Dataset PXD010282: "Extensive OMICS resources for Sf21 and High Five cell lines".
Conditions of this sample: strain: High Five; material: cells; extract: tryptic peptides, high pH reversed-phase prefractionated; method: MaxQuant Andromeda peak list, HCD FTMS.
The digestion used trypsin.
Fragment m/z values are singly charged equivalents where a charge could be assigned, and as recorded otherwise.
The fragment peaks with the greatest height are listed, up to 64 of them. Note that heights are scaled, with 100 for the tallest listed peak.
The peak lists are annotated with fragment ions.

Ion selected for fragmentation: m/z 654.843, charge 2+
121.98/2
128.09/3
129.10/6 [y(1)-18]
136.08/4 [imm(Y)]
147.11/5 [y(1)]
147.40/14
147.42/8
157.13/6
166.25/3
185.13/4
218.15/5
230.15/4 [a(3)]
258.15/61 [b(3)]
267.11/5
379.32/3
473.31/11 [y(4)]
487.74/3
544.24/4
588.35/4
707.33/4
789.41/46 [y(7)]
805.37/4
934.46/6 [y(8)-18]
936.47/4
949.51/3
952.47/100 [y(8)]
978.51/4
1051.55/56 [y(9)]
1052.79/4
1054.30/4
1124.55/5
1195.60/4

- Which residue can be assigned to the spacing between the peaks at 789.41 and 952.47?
  Gap of 163.06 observed, consistent with residue mass 163.06 for tyrosine (Y).

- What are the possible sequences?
  1. SGIVYSNDNIVK [very high]